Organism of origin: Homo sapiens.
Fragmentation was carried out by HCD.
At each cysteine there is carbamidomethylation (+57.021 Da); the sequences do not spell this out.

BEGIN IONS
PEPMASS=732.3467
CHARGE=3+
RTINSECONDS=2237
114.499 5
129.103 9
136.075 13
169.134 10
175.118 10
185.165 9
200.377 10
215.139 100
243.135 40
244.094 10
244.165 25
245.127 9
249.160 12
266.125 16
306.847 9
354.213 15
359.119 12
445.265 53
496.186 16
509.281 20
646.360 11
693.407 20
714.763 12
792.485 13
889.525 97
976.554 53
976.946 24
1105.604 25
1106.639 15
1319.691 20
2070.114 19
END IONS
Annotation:
m/z 244.17: y(2)+ +PK
m/z 509.28: y(4)+ +HQ
m/z 693.41: y(6)+ +AI
m/z 889.53: y(8)+ +PV
m/z 445.27: y(8)++
m/z 976.55: y(9)+ +S
m/z 1105.60: y(10)+ +E
m/z 1319.69: y(12)+ +DV
m/z 976.95: y(18)++
m/z 243.14: b(2)+ +LE
m/z 129.10: y(1)-H2O+
m/z 354.21: y(3)-H2O+
m/z 215.14: a(2)+
m/z 244.09: internal DQ
m/z 266.13: internal HQ
m/z 359.12: internal DQD
Peptide: LEGDSMDQDVESPVAIHQPK, 90%
Modified residues: none
Formula: C92H147N25O35S
Error: -1.3 ppm
Matched intensity: 76%
Cleavages seen: 8 of 19
Protein: G protein-activated inward rectifier potassium channel 2 (KCNJ6, P48051)
Position in protein: 12-31
Organism: Homo sapiens
Measured neutral mass: 2194.018 Da
Order taken from the database: L1-E2, G3-Q8, D9-V10, P13-V14, A15-I16, H17-Q18, P19-K20